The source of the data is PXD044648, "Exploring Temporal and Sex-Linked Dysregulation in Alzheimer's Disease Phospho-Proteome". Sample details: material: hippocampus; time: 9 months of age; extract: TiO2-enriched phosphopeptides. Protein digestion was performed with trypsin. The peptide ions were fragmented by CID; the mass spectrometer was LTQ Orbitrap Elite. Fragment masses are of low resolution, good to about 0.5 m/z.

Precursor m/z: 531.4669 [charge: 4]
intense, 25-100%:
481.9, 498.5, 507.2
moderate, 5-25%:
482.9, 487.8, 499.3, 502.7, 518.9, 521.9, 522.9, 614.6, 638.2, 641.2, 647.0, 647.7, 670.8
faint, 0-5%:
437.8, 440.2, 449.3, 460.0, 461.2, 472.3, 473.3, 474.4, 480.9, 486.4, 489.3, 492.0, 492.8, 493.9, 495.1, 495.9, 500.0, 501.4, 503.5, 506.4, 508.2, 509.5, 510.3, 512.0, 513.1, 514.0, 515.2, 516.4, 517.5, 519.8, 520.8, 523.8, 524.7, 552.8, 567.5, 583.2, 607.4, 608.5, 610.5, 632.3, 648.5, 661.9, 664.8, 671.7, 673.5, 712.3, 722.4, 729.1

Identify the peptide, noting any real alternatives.
LANHDEGS(ph)DDEEEETPKK
Probability correct: 98%
Alternatives: none close

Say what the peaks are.
ion	m/z
y4+	473.3
y12+++	481.9
y16+++	647.0
y17+++ +A	670.8
b9-H3PO4++	461.2
b10-H3PO4++	518.9
precursor-H3PO4++++	507.2

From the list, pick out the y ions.
y4, y12, y16 and y17.

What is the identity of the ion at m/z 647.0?
The ion y16+++ accounts for m/z 647.0: the last 16 residues (NHDEGSDDEEEETPKK), charge 3+.

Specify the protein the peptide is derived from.
Coiled-coil and C2 domain-containing protein 1A (Cc2d1a, Q8K1A6), residues 428 to 445.

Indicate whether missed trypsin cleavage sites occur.
The count is 1, after K17.